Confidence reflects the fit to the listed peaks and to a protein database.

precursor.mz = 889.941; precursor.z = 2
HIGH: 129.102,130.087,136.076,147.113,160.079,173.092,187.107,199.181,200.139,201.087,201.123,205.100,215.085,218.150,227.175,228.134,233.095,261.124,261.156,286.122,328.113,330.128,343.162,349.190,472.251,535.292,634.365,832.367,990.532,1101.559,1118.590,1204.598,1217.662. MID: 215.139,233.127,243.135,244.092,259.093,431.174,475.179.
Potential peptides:
1. MTAEEVQDQIVK[+58.0055]MAK (likely)
Precursor neutral mass: 1777.867 Da
Fragment ions:
147.11: y1
218.15: y2
349.19: y3
535.29: y4
634.37: y5
990.53: y8
1118.59: y9
1217.66: y10
233.10: b2
129.10: y1-18
130.09: y1-17
200.14: y2-18
201.12: y2-17
1101.56: y9-17
215.09: b2-18
286.12: b3-18
205.10: a2
330.13: int. AEE
343.16: int. VQD

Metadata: The study's record names Caenorhabditis elegans and Homo sapiens. Enzyme used for proteolysis: trypsin. Acquired on Q Exactive HF with HCD.